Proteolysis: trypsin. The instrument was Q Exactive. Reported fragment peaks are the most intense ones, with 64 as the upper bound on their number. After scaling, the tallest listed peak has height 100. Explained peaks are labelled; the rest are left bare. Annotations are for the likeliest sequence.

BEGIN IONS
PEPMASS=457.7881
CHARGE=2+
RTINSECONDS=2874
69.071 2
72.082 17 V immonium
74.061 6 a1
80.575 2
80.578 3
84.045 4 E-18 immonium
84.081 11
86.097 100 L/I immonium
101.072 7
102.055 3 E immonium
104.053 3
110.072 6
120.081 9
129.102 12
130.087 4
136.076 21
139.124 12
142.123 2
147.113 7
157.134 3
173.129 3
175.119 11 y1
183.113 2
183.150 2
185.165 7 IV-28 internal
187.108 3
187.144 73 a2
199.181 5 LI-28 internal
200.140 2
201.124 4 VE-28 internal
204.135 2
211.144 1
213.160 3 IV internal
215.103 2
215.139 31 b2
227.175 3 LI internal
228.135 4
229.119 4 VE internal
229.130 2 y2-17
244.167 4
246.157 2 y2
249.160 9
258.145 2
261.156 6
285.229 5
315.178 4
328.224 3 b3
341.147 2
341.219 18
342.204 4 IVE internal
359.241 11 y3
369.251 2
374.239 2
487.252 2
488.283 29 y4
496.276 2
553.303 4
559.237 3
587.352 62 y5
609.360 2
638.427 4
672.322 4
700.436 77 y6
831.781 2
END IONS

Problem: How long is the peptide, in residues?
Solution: Its length is 8 residues.

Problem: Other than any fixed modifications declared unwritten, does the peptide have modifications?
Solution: No, none to report.

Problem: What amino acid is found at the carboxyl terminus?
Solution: The residue is arginine (R).

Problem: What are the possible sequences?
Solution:
  TLIVELAR, secure, 99%

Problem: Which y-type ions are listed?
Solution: y1, y2, y3, y4, y5 and y6.

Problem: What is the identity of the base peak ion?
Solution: It is L/I immonium at m/z 86.097: the immonium ion of leucine or isoleucine.

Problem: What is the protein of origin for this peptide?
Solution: DUF192 domain-containing protein (FUT82_03985, A0A0B7GUU3, Treponema phagedenis), residues 39 to 46.

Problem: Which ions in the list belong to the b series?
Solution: b2 and b3.